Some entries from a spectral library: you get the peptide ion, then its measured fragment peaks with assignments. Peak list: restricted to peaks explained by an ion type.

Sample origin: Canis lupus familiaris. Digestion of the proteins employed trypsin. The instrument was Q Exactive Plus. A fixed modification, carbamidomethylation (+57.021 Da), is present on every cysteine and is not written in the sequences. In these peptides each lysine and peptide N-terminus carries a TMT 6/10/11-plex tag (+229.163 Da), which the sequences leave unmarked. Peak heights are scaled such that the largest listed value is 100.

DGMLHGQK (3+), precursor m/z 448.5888
104.053 2 M immonium
110.072 100 H immonium
230.170 18 cleaved tag
345.196 3 b1
349.711 9 y4^2
376.276 16 y1
392.204 4 b5^2
402.219 10 b2
420.718 2 b6^2
487.308 2 y2-17
504.334 6 y2
505.264 12 a3
533.259 32 b3
544.331 3 y3-17
561.356 30 y3
618.348 9 a4
646.343 24 b4
698.418 3 y4
Reliability: 0.99

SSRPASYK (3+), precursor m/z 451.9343
112.087 10 R-17 immonium
136.076 21 Y immonium
230.170 87 cleaved tag
280.671 17 b3^2
317.202 9 b1
320.685 10 b4-17^2
376.276 100 y1
445.930 8 precursor-18^3
539.340 21 y2
543.309 32 b3-17
626.373 21 y3
697.407 6 y4
794.458 19 y5
798.434 5 b6-17
Reliability: 0.99